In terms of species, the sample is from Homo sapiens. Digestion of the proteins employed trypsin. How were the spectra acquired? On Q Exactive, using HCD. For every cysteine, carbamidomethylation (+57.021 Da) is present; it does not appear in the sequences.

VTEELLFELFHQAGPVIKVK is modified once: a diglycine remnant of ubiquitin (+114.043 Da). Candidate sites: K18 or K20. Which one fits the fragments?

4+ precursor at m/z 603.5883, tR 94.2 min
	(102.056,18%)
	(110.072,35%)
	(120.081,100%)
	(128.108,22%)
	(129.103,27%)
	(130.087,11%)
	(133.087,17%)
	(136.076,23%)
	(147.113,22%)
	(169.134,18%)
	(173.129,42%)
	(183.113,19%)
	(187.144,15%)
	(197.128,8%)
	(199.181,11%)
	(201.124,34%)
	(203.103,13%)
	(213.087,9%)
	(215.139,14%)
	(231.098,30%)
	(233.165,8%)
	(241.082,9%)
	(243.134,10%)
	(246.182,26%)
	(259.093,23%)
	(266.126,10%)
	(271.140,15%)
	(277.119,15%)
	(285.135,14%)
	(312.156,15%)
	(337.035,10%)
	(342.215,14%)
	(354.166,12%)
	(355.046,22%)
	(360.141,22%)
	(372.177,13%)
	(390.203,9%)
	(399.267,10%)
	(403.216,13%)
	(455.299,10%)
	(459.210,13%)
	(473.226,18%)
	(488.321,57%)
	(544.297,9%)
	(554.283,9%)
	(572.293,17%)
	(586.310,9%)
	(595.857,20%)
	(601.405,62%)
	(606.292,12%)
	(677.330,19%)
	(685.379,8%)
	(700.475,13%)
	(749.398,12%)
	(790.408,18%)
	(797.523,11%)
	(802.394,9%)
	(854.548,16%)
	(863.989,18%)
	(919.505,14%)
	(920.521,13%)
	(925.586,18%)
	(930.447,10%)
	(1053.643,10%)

Position of the modification: K18. Written out: VTEELLFELFHQAGPVIK[+114.0429]VK. Fits K18, not K20: y1+ at 147.113 and y2+ at 246.182.

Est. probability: 99%
Ion assignments: 147.113: y1+, 246.182: y2+, 488.321: y3+, 601.405: y4+, 700.475: y5+, 797.523: y6+, 399.267: y6++, 854.548: y7+, 925.586: y8+, 1053.643: y9+, 595.857: y10++, 863.989: y14++, 201.124: b2+, 459.210: b4+, 572.293: b5+, 685.379: b6+, 129.103: y1-H2O+, 130.087: y1-NH3+, 183.113: b2-H2O+, 312.156: b3-H2O+, 554.283: b5-H2O+, 173.129: a2+, 544.297: a5+, 169.134: PV-CO internal, 197.128: PV internal, 203.103: TE-CO internal, 213.087: TE-H2O internal, 215.139: EL-CO internal, 231.098: TE internal, 241.082: EE-H2O internal, 243.134: EL internal, 259.093: EE internal, 266.126: HQ internal, 277.119: FE internal, 285.135: FH internal, 342.215: K[+114.0429]V internal, 354.166: EEL-H2O internal, 360.141: TEE internal, 372.177: EEL internal, 390.203: LFE internal, 455.299: VIK[+114.0429] internal, 473.226: TEEL internal, 102.056: imm(E), 110.072: imm(H), 120.081: imm(F)